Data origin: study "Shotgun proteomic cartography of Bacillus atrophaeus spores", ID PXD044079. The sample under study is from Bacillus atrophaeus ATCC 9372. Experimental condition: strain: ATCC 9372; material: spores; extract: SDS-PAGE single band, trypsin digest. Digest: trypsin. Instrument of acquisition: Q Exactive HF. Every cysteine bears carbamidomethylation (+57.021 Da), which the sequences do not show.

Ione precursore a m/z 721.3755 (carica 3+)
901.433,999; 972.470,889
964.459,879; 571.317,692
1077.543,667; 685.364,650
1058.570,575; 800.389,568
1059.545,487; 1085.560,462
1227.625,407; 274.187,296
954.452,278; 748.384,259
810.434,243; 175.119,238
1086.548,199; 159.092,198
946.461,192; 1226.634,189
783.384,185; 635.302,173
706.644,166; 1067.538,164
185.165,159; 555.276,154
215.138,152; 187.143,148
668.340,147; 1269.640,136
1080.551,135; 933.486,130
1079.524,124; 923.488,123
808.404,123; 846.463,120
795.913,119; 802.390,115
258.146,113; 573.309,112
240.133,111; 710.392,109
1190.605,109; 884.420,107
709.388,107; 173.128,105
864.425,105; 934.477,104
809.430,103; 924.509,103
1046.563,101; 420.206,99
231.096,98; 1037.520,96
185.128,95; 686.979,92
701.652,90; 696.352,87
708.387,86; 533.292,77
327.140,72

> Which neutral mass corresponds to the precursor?
By the relation M = (m/z − 1.00728) × 3, M is 2161.105 Da.

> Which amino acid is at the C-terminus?
Arginine, R.

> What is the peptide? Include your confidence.
ETVKDLDYIIATDNPAEVR
Confidence in the match: 0.90

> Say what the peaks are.
175.119 y1 | 185.128 int(IA) | 231.096 b2 | 274.187 y2 | 555.276 b5-H2O | 571.317 y5 | 668.340 y6-NH3 | 685.364 y6 | 783.384 b7-H2O | 800.389 y7 | 884.420 y8-NH3 | 901.433 y8 | 946.461 b8-H2O | 954.452 y9-H2O | 964.459 b8 | 972.470 y9 | 1059.545 b9-H2O | 1067.538 y10-H2O | 1077.543 b9 | 1085.560 y10

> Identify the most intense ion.
The signal at m/z 901.433 corresponds to y8, namely the last 8 residues (TDNPAEVR), charge 1+.

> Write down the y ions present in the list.
y1, y2, y5, y6, y7, y8, y9 and y10.